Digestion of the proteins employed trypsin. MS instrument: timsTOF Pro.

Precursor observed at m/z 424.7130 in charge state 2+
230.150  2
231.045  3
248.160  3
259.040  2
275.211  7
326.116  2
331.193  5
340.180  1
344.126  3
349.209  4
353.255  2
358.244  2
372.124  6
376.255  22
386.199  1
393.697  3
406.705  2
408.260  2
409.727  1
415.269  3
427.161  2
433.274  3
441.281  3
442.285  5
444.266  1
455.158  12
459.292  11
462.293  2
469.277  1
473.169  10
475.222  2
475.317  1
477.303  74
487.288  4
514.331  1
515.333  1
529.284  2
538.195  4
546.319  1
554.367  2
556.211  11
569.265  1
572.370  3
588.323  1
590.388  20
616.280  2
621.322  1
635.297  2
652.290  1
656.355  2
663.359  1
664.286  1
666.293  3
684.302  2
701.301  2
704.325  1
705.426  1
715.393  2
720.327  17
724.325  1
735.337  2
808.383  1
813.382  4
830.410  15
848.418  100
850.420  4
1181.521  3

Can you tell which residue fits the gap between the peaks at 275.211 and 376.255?
A residue mass of 101.048, that of threonine (T), matches the observed gap of 101.044.

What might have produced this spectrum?
C(pyrocam)DLTTKK
Confidence in the match: 90%

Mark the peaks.
230.150 y4-H2O^2, 231.045 a2, 259.040 b2, 275.211 y2, 344.126 a3, 358.244 y3-H2O, 372.124 b3, 376.255 y3, 455.158 b4-H2O, 459.292 y4-H2O, 473.169 b4, 477.303 y4, 556.211 b5-H2O, 572.370 y5-H2O, 590.388 y5, 684.302 b6-H2O, 705.426 y6, 848.418 parent

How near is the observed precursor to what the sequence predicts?
The theoretical m/z is 424.7128, which gives an error of +0.6 ppm.